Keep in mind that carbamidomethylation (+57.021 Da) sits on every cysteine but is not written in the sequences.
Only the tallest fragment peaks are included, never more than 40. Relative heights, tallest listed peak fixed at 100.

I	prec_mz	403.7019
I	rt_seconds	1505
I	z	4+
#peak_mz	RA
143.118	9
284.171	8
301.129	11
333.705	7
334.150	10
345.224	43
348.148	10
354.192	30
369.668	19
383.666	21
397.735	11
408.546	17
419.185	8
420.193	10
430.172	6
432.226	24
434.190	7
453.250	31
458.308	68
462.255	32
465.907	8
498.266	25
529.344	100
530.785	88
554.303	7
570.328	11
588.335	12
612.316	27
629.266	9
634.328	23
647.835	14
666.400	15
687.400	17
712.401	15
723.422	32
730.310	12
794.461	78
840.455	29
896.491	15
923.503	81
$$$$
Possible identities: {"ESTAYHEAGHAIIGR": "99%"}
PTMs: none | Formula: C69H106N22O23 | Calculated mass: 1610.7801 Da | Mass error: -1.0 ppm | Share of listed intensity explained: 72% | Cleavages seen: 11 of 14 | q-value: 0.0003 | Observed mass: 1610.778 Da | Stretches of unproven order: E1-S2, I13-R15
Assigned peaks:
y3 345.224
y4 458.308
y5 529.344
y6 666.400
y6++ 333.705
y7 723.422
y8 794.461
y8++ 397.735
y9 923.503
y9++ 462.255
y10++ 530.785
y10+++ 354.192
y11++ 612.316
y11+++ 408.546
y12++ 647.835
y12+++ 432.226
y13+++ 465.907
y9-H2O++ 453.250
int. YH 301.129
int. YHE 430.172

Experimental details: Proteolytic enzyme: trypsin. Tandem mass spectra were obtained on Q Exactive.